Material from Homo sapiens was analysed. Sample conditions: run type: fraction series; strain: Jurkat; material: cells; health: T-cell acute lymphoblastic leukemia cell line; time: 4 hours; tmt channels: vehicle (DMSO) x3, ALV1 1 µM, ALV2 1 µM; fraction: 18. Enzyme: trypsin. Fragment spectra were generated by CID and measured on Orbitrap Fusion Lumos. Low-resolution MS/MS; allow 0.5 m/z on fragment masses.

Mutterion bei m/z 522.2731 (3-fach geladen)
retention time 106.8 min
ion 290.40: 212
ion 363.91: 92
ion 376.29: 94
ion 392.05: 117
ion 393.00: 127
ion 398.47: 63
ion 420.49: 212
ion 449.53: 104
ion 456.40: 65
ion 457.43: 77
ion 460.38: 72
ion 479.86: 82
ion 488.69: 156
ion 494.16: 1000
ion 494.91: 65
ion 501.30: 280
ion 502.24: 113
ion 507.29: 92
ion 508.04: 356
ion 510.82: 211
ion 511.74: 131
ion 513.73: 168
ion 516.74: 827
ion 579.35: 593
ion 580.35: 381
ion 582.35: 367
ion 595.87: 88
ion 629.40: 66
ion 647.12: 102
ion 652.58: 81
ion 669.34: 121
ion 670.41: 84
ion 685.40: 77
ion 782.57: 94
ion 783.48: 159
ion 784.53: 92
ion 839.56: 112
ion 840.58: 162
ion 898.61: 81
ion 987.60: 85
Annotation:
y5: 579.35
y5(2+): 290.40
y6(2+) +M(ox): 363.91
y7 +G: 783.48
b3 +(tmt)-LYY: 669.34
b4 +L: 782.57
b5 +G: 839.56
b5(2+): 420.49
b6(2+) +M(ox): 494.16
b9(2+) +PYG: 652.58
y7(2+) or b4(2+): 392.05
y7 isotope: 784.53
Best match: (tmt)-LYYLGM(ox)PYGSR, highly likely, 90%
PTMs: a TMT 6/10/11-plex tag on the N-terminus and oxidation on M6
Molecular formula: C70[13C]4H110N15[15N]O19S
Share of listed intensity explained: 39%
From protein: Dipeptidyl peptidase 9 (DPP9, Q86TI2)
Species: Homo sapiens
Residues whose order the peaks leave open: L1-Y3, P7-G9, S10-R11